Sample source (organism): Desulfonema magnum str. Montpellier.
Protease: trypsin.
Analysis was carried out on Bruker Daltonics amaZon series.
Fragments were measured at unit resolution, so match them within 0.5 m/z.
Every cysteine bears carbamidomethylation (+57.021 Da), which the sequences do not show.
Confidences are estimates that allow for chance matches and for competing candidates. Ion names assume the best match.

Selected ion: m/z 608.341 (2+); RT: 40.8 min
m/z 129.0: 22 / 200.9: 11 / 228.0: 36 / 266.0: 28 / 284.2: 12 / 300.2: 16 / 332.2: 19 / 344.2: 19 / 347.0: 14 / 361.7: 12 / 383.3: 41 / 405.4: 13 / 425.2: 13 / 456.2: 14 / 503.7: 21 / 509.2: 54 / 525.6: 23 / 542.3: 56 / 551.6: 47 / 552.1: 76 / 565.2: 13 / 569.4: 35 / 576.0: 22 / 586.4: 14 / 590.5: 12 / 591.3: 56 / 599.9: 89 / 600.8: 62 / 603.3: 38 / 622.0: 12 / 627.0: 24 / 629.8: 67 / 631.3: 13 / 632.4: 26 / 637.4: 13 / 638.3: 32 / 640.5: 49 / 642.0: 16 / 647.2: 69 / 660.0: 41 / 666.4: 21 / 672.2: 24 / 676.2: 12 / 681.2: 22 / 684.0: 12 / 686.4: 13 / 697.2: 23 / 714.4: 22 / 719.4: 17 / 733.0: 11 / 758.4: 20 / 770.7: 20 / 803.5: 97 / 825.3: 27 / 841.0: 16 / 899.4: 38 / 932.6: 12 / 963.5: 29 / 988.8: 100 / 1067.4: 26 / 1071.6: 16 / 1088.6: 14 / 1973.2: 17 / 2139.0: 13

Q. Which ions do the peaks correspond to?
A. {"284.2": "y2 +HK", "383.3": "y3 +V", "569.4": "y5 +SV", "640.5": "y6 +A", "803.5": "y7 +Y", "988.8": "y9 +NA", "552.1": "y10^2 +N", "228.0": "b2 +IN", "647.2": "b6", "932.6": "b9 +SVV", "129.0": "y1-H2O"}

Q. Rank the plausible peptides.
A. INNAYASVVHK 99%

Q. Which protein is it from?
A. Two component system response regulator, CBS domain-containing (dnm_056140, A0A975BQ36), residues 116 to 126.

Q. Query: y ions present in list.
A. y2, y3, y5, y6, y7, y9 and y10.

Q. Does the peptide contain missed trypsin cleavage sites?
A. No, none.

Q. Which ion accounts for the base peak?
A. The peak at m/z 988.8 is assigned to y9, which represents the last 9 residues (NAYASVVHK), charge 1+.